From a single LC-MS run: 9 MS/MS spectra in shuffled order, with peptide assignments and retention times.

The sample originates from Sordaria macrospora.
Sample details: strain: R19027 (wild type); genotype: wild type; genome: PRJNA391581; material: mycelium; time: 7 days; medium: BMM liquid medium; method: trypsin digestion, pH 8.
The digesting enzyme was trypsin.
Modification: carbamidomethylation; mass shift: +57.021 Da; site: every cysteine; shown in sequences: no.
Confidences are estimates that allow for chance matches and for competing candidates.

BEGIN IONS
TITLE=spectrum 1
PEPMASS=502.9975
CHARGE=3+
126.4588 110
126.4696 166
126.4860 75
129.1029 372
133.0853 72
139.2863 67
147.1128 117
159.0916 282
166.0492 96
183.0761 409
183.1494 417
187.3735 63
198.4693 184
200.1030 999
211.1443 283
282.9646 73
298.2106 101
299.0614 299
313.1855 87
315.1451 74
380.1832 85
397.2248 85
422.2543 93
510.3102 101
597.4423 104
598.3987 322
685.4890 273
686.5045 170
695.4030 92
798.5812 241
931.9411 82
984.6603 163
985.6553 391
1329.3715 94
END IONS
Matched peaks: 200.1030 -> b2; 183.1494 -> int. LP-CO; 183.0761 -> b2-NH3; 129.1029 -> y1-H2O; 211.1443 -> int. LP; 159.0916 -> imm W; 798.5812 -> y7; 984.6603 -> y8; 147.1128 -> y1; 510.3102 -> int. LPLW; 298.2106 -> int. LAL; 313.1855 -> b3; 397.2248 -> int. PLW
Best match: AQLPLWLALLLKK [99%]
Recorded at 96.8 min

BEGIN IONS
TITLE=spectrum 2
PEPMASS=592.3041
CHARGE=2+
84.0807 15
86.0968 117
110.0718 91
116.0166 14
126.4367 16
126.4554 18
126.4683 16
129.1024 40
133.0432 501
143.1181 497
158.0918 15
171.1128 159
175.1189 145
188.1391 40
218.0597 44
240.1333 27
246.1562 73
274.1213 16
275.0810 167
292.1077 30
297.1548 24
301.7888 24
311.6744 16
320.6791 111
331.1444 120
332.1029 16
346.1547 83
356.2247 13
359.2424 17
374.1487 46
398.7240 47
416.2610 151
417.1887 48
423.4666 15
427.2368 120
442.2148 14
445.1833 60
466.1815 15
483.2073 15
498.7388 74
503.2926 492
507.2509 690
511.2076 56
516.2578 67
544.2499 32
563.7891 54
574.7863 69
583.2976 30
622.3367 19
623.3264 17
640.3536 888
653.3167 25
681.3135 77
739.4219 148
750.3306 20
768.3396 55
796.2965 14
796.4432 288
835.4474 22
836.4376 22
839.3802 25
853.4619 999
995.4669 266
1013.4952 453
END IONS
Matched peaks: 853.4619 -> y9; 640.3536 -> y6; 507.2509 -> y10^2+; 133.0432 -> imm C(cam); 143.1181 -> a2; 503.2926 -> y5; 1013.4952 -> y10; 796.4432 -> y8; 275.0810 -> int. CGG; 171.1128 -> b2; 416.2610 -> y4; 739.4219 -> y7; 175.1189 -> y1; 427.2368 -> y9^2+; 331.1444 -> b3; 86.0968 -> imm L/I; 320.6791 -> y6^2+; 110.0718 -> imm H; 681.3135 -> b7; 498.7388 -> y10-NH3^2+; 246.1562 -> y2; 516.2578 -> a6; 445.1833 -> b5; 768.3396 -> b8; 563.7891 -> y11^2+; 417.1887 -> a5; 398.7240 -> y8^2+; 374.1487 -> int. CGGV; 218.0597 -> int. CG; 544.2499 -> b6; 583.2976 -> precursor-H2O^2+; 653.3167 -> a7; 835.4474 -> y9-H2O; 836.4376 -> y9-NH3; 750.3306 -> b8-H2O; 622.3367 -> y6-H2O; 623.3264 -> y6-NH3; 359.2424 -> y3; 311.6744 -> y6-H2O^2+; 274.1213 -> int. LC; 158.0918 -> y1-NH3
Best match: GLCGGVHSGLAR [99%]
Recorded at 11.6 min

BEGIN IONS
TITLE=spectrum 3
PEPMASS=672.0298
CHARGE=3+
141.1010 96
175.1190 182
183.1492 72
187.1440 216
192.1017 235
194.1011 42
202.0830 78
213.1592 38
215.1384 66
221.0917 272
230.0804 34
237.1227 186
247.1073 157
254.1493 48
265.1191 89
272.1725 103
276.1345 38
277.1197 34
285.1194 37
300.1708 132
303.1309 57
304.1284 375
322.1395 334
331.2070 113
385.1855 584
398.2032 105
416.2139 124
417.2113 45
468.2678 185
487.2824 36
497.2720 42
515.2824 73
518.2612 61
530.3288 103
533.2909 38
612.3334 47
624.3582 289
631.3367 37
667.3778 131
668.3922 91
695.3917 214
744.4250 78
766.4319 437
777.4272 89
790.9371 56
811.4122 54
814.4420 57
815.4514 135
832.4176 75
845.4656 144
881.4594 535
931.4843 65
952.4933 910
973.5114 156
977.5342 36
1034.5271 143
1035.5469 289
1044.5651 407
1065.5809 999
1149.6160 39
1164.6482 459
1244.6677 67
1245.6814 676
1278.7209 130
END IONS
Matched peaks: 1065.5809 -> y11; 952.4933 -> y10; 881.4594 -> y9; 1164.6482 -> y12; 766.4319 -> y8; 1044.5651 -> b11-H2O; 304.1284 -> b3-H2O; 322.1395 -> b3; 624.3582 -> y6; 221.0917 -> b2; 187.1440 -> int. TL-CO; 695.3917 -> y7; 237.1227 -> int. YT-CO; 468.2678 -> y4; 175.1190 -> y1; 247.1073 -> int. YT-H2O; 331.2070 -> y3; 265.1191 -> int. YT; 832.4176 -> b9-H2O; 215.1384 -> int. TL; 931.4843 -> b10-H2O; 303.1309 -> int. GSSA; 417.2113 -> b4-H2O; 213.1592 -> int. LV; 533.2909 -> y11^2+
Best match: GYTLGSSALVLADAAGVHGVR [99%]
Recorded at 65.5 min

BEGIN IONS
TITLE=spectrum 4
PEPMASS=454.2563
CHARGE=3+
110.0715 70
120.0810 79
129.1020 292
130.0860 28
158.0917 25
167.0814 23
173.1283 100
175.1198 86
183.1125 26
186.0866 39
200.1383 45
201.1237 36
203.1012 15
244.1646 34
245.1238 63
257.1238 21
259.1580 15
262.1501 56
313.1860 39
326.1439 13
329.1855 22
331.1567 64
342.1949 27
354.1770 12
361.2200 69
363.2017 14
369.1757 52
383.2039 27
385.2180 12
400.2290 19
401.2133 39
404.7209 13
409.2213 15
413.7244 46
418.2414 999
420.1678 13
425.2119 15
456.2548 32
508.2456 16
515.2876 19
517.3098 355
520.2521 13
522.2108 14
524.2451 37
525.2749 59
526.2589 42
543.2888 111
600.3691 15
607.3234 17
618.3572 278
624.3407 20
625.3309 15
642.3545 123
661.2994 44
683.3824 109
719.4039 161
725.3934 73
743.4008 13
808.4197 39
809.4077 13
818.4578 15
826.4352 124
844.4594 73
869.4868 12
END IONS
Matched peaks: 418.2414 -> y4; 517.3098 -> y5; 618.3572 -> y6; 719.4039 -> y7; 826.4352 -> b9-H2O; 642.3545 -> b7; 543.2888 -> b6; 173.1283 -> int. VT-CO; 175.1198 -> y1; 844.4594 -> b9; 725.3934 -> b8-H2O; 361.2200 -> y3; 245.1238 -> y2-NH3; 525.2749 -> b6-H2O; 262.1501 -> y2; 413.7244 -> b9-H2O^2+; 200.1383 -> b2; 526.2589 -> b6-NH3; 401.2133 -> y4-NH3; 186.0866 -> int. AN; 201.1237 -> int. VT; 456.2548 -> b5; 183.1125 -> b2-NH3; 158.0917 -> y1-NH3; 257.1238 -> int. ANA; 624.3407 -> b7-H2O; 400.2290 -> y4-H2O; 259.1580 -> y5^2+; 203.1012 -> int. TT; 818.4578 -> y8; 625.3309 -> b7-NH3; 363.2017 -> b8-H2O^2+; 743.4008 -> b8; 385.2180 -> b4
Best match: AKANASVTTVGVSR [95%]
Recorded at 10.4 min

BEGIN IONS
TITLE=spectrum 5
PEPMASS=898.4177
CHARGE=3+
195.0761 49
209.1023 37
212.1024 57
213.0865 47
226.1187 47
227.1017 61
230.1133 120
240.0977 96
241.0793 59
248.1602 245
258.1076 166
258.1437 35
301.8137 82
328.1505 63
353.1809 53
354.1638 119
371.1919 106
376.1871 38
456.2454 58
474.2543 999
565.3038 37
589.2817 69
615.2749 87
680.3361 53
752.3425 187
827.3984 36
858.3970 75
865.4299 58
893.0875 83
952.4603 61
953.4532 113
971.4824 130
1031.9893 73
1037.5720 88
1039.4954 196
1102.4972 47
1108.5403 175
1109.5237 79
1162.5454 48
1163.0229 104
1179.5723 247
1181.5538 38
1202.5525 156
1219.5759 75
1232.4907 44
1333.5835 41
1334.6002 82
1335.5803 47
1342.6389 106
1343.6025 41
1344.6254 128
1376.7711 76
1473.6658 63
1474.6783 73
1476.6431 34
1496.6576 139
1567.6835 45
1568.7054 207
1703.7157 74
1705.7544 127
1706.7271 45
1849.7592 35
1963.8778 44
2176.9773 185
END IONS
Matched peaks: 474.2543 -> y4; 1179.5723 -> b11-H2O; 248.1602 -> y2; 1039.4954 -> y9; 752.3425 -> y6; 1108.5403 -> b10-H2O; 258.1076 -> b2; 1202.5525 -> y10; 1496.6576 -> y12; 971.4824 -> b9-H2O; 230.1133 -> a2; 354.1638 -> b3-NH3; 371.1919 -> b3; 1342.6389 -> b12-H2O; 240.0977 -> b2-H2O; 615.2749 -> b5-H2O; 1109.5237 -> b10-NH3; 858.3970 -> b8-H2O; 589.2817 -> y5; 328.1505 -> int. PET; 952.4603 -> y8; 227.1017 -> int. PE; 241.0793 -> b2-NH3; 865.4299 -> y7; 456.2454 -> y4-H2O; 353.1809 -> b3-H2O; 213.0865 -> int. DP; 1567.6835 -> y13; 1333.5835 -> y11; 376.1871 -> int. LFD; 209.1023 -> int. HA
Best match: QELFDSGVLHAYMYSSLYDPETK [99%]
Recorded at 81.0 min

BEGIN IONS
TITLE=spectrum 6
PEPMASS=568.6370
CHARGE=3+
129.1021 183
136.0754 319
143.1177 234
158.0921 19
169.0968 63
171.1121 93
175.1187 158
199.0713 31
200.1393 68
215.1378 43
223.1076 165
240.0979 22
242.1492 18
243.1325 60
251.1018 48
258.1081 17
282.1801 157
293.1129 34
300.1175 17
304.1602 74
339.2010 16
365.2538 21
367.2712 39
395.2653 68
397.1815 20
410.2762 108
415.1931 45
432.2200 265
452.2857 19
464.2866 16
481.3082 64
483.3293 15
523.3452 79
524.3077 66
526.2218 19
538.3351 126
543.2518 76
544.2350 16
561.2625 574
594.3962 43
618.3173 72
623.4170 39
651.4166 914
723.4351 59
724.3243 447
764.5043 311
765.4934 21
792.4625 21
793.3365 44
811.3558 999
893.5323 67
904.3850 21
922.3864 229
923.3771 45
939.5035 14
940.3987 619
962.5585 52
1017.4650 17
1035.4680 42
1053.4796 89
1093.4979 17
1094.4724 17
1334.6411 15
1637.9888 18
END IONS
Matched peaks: 811.3558 -> y6; 651.4166 -> b7; 940.3987 -> y7; 561.2625 -> y4; 724.3243 -> y5; 136.0754 -> imm Y; 764.5043 -> b8; 432.2200 -> y3; 143.1177 -> a2; 922.3864 -> y7-H2O; 223.1076 -> int. SY-CO; 175.1187 -> y1; 282.1801 -> int. PAL; 538.3351 -> b6; 410.2762 -> int. LAKP; 171.1121 -> b2; 1053.4796 -> y8; 543.2518 -> y4-H2O; 304.1602 -> y2; 200.1393 -> int. AK; 395.2653 -> int. PALL; 524.3077 -> int. PALLE; 169.0968 -> int. PA; 243.1325 -> int. LE; 962.5585 -> b10-H2O; 251.1018 -> int. SY; 923.3771 -> y7-NH3; 415.1931 -> y3-NH3; 793.3365 -> y6-H2O; 215.1378 -> int. LE-CO; 1035.4680 -> y8-H2O; 293.1129 -> int. YE; 240.0979 -> int. EQ-H2O; 158.0921 -> y1-NH3; 242.1492 -> b3; 258.1081 -> int. EQ; 544.2350 -> y4-NH3
Best match: GLAKPALLESYEQER [99%]
Recorded at 41.7 min

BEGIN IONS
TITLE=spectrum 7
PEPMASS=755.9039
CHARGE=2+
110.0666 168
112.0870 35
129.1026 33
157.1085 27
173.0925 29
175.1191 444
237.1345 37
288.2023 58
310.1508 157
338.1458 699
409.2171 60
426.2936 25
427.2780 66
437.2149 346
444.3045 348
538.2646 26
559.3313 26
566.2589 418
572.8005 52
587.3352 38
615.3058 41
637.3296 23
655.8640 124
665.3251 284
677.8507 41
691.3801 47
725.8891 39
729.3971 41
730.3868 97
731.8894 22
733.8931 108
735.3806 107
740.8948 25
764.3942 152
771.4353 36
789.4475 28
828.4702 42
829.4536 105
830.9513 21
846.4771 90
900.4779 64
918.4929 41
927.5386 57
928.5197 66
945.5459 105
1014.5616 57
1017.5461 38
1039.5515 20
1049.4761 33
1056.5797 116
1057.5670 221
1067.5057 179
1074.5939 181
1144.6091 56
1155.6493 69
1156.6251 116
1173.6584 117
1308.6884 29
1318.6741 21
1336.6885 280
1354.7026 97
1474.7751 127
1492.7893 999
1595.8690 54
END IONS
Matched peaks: 338.1458 -> b3; 175.1191 -> y1; 566.2589 -> b5; 444.3045 -> y3; 437.2149 -> b4; 665.3251 -> b6; 1336.6885 -> b12; 1057.5670 -> y9-NH3; 1074.5939 -> y9; 1067.5057 -> b10; 310.1508 -> a3; 764.3942 -> b7; 655.8640 -> y11^2+; 1173.6584 -> y10; 1056.5797 -> y9-H2O; 1156.6251 -> y10-NH3; 829.4536 -> y7-NH3; 945.5459 -> y8; 730.3868 -> y6-NH3; 846.4771 -> y7; 1155.6493 -> y10-H2O; 928.5197 -> y8-NH3; 427.2780 -> y3-NH3; 409.2171 -> a4; 927.5386 -> y8-H2O; 691.3801 -> y12^2+; 828.4702 -> y7-H2O; 729.3971 -> y6-H2O; 587.3352 -> y10^2+; 237.1345 -> int. HV; 112.0870 -> imm R-NH3; 173.0925 -> a2; 1308.6884 -> a12; 157.1085 -> y1-H2O; 538.2646 -> a5; 559.3313 -> y4; 426.2936 -> y3-H2O; 637.3296 -> a6; 1318.6741 -> b12-H2O
Best match: [Acetyl]-SAHVEVVSTDLRR [99%]
Recorded at 32.2 min

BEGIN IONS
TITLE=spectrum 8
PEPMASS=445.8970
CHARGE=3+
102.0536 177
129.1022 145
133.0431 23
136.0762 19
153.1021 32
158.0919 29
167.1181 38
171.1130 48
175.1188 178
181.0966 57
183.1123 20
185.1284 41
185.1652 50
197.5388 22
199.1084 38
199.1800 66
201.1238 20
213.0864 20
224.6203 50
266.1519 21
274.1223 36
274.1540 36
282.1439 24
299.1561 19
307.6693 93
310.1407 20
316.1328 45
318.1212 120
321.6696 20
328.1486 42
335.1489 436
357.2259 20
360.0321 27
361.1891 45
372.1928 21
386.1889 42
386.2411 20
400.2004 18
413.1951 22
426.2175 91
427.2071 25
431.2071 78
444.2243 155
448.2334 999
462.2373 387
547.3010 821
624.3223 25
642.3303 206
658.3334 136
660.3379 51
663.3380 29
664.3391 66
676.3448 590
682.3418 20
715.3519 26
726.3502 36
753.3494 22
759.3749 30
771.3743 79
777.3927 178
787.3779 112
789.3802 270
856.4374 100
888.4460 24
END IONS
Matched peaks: 448.2334 -> y3; 547.3010 -> y4; 676.3448 -> y5; 335.1489 -> y2; 462.2373 -> b4; 789.3802 -> b7; 642.3303 -> b6-H2O; 777.3927 -> y6; 175.1188 -> y1; 102.0536 -> imm E; 444.2243 -> b4-H2O; 658.3334 -> y5-H2O; 318.1212 -> y2-NH3; 856.4374 -> y7-H2O; 771.3743 -> b7-H2O; 431.2071 -> y3-NH3; 181.0966 -> b3^2+; 660.3379 -> b6; 224.6203 -> y3^2+; 171.1130 -> int. TP-CO; 361.1891 -> b3; 386.1889 -> b7-H2O^2+; 328.1486 -> int. PTE; 199.1084 -> int. TP; 274.1223 -> int. LC; 274.1540 -> y4^2+; 759.3749 -> y6-H2O; 158.0919 -> y1-NH3; 888.4460 -> b8; 133.0431 -> imm C(cam); 321.6696 -> b6-H2O^2+; 310.1407 -> int. PTE-H2O
Best match: KMTTPTEVLCR [99%]
Recorded at 25.7 min

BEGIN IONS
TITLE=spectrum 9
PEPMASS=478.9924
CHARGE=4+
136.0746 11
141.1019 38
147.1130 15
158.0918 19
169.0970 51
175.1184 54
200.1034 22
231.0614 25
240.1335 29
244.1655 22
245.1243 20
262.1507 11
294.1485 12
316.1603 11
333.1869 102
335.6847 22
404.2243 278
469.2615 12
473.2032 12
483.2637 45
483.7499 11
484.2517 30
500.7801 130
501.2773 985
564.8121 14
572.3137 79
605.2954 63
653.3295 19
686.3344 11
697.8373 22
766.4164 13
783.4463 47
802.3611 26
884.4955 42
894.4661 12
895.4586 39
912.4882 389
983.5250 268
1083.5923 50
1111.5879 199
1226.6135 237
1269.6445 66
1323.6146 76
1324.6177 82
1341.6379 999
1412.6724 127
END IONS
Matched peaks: 1341.6379 -> b11; 501.2773 -> y5; 912.4882 -> b7; 404.2243 -> y4; 983.5250 -> b8; 1226.6135 -> b10; 1111.5879 -> b9; 1412.6724 -> b12; 333.1869 -> y3; 1324.6177 -> b11-NH3; 572.3137 -> y6; 1323.6146 -> b11-H2O; 605.2954 -> b10-NH3^2+; 175.1184 -> y1; 169.0970 -> int. AP; 1083.5923 -> a9; 783.4463 -> b6; 483.2637 -> y5-H2O; 884.4955 -> a7; 895.4586 -> b7-NH3; 141.1019 -> int. AP-CO; 484.2517 -> y5-NH3; 240.1335 -> int. APA; 802.3611 -> y8; 231.0614 -> int. DD; 335.6847 -> b5^2+; 697.8373 -> b12-H2O^2+; 200.1034 -> int. AQ; 245.1243 -> y2-NH3; 158.0918 -> y1-NH3; 653.3295 -> b5-NH3; 766.4164 -> b6-NH3; 316.1603 -> y3-NH3; 483.7499 -> b8-NH3^2+; 262.1507 -> y2
Best match: RRVEELEAQDDAPAASR [99%]
Recorded at 13.5 min